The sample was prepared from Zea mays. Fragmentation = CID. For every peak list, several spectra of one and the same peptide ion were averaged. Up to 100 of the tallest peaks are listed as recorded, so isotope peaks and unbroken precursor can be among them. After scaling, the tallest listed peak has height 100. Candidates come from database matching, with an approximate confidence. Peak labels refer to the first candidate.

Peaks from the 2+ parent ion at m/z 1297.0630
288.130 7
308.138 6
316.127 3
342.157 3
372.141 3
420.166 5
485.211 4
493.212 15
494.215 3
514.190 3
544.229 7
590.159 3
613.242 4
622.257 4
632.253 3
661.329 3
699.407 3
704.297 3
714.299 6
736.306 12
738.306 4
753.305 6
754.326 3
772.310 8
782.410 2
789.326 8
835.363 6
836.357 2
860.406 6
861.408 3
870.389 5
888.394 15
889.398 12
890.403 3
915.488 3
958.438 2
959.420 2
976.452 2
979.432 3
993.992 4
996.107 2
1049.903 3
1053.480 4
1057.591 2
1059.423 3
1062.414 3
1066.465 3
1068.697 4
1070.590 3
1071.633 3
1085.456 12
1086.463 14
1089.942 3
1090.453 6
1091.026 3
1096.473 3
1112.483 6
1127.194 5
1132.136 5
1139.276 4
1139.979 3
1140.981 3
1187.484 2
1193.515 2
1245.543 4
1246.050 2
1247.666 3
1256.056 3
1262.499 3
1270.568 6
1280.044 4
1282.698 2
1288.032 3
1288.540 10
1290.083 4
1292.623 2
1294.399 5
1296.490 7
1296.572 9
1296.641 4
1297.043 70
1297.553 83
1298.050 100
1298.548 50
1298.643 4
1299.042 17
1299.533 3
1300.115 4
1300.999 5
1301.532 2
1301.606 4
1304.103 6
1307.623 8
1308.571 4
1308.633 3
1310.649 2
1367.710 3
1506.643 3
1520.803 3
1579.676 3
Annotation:
288.13 → a(2)
316.13 → b(2)
493.21 → y(3)
494.22 → y(3) isotope
544.23 → b(4)
613.24 → b(5)-H2O
622.26 → y(4)
714.30 → b(6)-H2O
736.31 → y(5)
789.33 → b(7)
835.36 → y(6)
836.36 → y(6) isotope
860.41 → a(8)
861.41 → a(8) isotope
870.39 → b(8)-H2O
888.39 → b(8)
889.40 → b(8) isotope
890.40 → b(8) 2nd isotope
1085.46 → y(8)
1086.46 → y(8) isotope
1089.94 → y(19) 2+
1090.45 → b(10)
1262.50 → b(12)
1288.03 → precursor-H2O 2+
1288.54 → precursor-NH3 2+
1297.04 → precursor 2+
1297.55 → precursor 2+ isotope
1298.05 → precursor 2+ 2nd isotope
1298.55 → precursor 2+ 3rd isotope
Leading candidate: EWVESTGVSDGDFVSYVNEWC(cam)K
Assignment confidence: secure, 99%
Runners-up: none
Modifications: carbamidomethylation on C21
Chemical formula: C115H161N27O40S
Monoisotopic mass: 2592.1115 Da
Intensity explained: 63%
Bond coverage: 12 of 21